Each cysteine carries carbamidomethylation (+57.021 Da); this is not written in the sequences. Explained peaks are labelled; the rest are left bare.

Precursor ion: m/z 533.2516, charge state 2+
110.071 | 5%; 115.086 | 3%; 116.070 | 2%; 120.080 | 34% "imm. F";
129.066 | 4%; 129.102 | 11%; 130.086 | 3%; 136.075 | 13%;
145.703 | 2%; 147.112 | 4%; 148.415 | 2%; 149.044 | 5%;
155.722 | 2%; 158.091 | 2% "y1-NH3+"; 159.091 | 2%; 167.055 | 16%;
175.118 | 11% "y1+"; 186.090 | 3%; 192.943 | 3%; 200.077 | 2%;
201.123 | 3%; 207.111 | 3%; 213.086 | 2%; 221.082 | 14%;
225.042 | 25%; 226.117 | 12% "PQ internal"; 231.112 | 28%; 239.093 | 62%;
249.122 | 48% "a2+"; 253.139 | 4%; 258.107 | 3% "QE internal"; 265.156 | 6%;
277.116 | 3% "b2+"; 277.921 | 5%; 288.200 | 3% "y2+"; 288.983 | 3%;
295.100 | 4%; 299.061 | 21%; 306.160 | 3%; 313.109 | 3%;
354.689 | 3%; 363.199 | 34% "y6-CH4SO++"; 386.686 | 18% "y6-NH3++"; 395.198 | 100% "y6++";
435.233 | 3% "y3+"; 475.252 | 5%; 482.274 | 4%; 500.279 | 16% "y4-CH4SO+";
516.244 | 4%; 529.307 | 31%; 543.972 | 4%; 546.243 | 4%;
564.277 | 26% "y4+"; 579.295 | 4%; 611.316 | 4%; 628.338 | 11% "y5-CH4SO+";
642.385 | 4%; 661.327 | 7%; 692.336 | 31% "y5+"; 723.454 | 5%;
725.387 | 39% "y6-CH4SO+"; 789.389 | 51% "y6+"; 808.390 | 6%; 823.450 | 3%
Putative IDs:
  EFPQEM(+15.99)LR (99%)
Chemical formula: C46H72N12O15S | Calculated monoisotopic mass: 1064.4961 Da | Intensity explained: 56% | Cleavages seen: 6 of 7 | Protein match: E3 ubiquitin-protein ligase PHF7 (PHF7, Q9BWX1) | Position in protein: 212-219 | Precursor neutral mass: 1064.489 Da | Stretches of unproven order: E1-F2

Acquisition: Sampled organism(s): Homo sapiens. Protein digestion was performed with trypsin. Fragmentation type: HCD.